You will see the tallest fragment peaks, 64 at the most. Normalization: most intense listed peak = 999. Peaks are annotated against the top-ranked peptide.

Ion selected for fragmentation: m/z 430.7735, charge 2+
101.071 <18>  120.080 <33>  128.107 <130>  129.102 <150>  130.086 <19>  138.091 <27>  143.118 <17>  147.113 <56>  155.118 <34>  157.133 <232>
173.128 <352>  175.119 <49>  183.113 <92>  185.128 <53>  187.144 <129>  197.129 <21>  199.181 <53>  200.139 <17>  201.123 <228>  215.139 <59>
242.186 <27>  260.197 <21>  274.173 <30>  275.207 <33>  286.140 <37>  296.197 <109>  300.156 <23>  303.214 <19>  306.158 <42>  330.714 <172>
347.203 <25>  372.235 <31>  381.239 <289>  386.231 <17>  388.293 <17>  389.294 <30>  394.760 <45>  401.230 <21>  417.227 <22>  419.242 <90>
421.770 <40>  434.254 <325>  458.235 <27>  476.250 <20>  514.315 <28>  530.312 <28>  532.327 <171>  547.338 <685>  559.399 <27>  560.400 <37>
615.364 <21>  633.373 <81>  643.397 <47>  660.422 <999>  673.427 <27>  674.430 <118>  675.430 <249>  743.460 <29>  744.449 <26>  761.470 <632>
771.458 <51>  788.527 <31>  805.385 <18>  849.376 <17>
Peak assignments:
- 147.113: y1 +K
- 303.214: y2 +R
- 434.254: y3 +M
- 547.338: y4 +I
- 274.173: y4 2+
- 660.422: y5 +L
- 330.714: y5 2+
- 761.470: y6 +T
- 381.239: y6 2+
- 201.123: b2 +VT
- 129.102: y1-H2O
- 130.086: y1-NH3
- 417.227: y3-NH3
- 530.312: y4-NH3
- 643.397: y5-NH3
- 743.460: y6-H2O
- 744.449: y6-NH3
- 372.235: y6-H2O 2+
- 183.113: b2-H2O
- 296.197: b3-H2O
- 173.128: a2
- 421.770: precursor-H2O 2+
- 187.144: int TL-CO
- 197.129: int TL-H2O
- 215.139: int TL
- 401.230: int IMR
- 514.315: int LIMR
Potential peptides: {"VTLIMRK": 0.99}
Precursor error: +1.3 ppm
Cleavages seen: 6 of 6
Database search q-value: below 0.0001
Organism: Akkermansia muciniphila
Order not shown by the fragments: none

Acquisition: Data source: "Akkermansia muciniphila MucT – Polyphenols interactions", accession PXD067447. The material is from Akkermansia muciniphila ATCC BAA-835. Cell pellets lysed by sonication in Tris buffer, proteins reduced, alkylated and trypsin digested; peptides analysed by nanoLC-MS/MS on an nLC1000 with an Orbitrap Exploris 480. The sample: strain: MucT (ATCC BAA-835); material: cells; medium: basal medium; treatment: vehicle control; time: 21 h. The proteins were cleaved with trypsin. Which instrument and fragmentation? Orbitrap Exploris 480 and HCD.